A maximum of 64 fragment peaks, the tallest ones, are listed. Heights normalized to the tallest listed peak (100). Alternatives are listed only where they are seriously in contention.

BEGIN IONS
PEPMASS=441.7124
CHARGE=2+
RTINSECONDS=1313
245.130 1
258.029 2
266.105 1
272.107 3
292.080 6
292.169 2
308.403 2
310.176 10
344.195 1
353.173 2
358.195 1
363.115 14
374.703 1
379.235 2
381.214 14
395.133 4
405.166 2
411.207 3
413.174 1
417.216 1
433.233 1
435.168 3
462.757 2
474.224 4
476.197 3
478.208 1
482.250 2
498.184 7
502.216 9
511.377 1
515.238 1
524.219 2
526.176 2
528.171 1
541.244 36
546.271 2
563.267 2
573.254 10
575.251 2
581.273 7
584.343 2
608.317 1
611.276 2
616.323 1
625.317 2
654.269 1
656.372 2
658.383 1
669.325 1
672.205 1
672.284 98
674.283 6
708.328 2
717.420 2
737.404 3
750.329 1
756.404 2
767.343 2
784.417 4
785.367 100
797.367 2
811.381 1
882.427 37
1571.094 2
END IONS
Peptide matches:
1) PIMC(+57.02)AYK, probability 0.95
2) PLMC(+57.02)AYK, probability 0.05
Molecular formula: C39H63N9O10S2
Matched intensity: 77%
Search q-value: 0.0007
Observed mass: 881.410 Da
Specificity: one end was not made by the enzyme
Order not shown by the fragments: Y6-K7
Identified fragments (first sequence):
  785.367 y6
  672.284 y5
  882.427 prec
  541.244 y4
  381.214 y3
  363.115 int(MC(+57.02)A)
  310.176 y2
  573.254 b5
  502.216 b4
  292.080 int(MC(+57.02))
  474.224 a4
  476.197 int(IMC(+57.02)A)
  524.219 y4-NH3
  405.166 int(IMC(+57.02))
  526.176 int(MC(+57.02)AY)
  245.130 int(IM)

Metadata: This sample is of Mus musculus origin. Brain tissue sonicated in urea/SDS lysis buffer, lipid and nucleic acid removal, pre-clearing, enrichment of azide-labelled proteins on DBCO agarose beads, digestion, desalting; nanoElute C18 25 cm, 32 min gradient, timsTOF Pro DDA-PASEF. Conditions of this sample: extract: BONCAT-labelled protein enrichment (DBCO beads). Peptides were produced with trypsin as the protease. Which instrument? timsTOF Pro.